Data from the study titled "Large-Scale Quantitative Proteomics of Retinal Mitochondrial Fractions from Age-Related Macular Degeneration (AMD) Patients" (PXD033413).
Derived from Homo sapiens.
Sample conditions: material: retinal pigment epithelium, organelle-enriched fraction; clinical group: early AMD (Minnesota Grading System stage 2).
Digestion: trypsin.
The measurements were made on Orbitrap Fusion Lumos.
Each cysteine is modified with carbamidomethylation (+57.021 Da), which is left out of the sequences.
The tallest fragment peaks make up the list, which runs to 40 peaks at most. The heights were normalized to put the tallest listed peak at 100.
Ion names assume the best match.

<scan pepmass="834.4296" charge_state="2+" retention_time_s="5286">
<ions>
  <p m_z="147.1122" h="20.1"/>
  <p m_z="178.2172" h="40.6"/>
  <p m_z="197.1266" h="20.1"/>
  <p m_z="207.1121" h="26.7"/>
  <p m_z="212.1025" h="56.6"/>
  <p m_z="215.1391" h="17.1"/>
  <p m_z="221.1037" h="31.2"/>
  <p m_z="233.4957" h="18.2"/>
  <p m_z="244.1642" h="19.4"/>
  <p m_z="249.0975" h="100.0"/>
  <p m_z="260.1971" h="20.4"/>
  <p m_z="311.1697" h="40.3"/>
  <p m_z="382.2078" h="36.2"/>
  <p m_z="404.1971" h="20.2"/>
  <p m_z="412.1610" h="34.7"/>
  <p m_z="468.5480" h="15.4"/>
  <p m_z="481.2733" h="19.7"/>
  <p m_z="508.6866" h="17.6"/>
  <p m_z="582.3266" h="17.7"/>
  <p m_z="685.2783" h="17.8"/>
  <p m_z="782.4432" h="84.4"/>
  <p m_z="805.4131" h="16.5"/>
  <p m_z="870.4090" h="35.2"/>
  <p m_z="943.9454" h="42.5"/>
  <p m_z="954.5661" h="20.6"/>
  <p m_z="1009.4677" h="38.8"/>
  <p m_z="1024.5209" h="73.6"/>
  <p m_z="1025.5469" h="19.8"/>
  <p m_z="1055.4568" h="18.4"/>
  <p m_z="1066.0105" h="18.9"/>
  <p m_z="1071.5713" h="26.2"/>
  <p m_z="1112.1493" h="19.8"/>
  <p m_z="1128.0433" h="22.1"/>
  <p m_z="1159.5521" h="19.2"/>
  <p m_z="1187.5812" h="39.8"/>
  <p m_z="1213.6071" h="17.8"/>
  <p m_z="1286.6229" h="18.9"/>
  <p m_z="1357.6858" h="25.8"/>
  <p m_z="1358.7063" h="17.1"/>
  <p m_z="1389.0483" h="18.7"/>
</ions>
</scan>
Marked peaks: {"147.1122": "y_1", "260.1971": "y_2", "1024.5209": "y_9", "1187.5812": "y_10", "1357.6858": "y_12", "212.1025": "b_2", "311.1697": "b_3", "382.2078": "b_4", "481.2733": "b_5"}
ID: PNVAVYPHNGMIDLK 99%
Monoisotopic mass: 1666.8501 Da | Precursor mass error: -3.3 ppm | Matched intensity: 28% | Bonds covered: 7 of 14 | Organism: Homo sapiens | Observed mass: 1666.845 Da | Residues the ladder does not order: P1-N2, P7-D13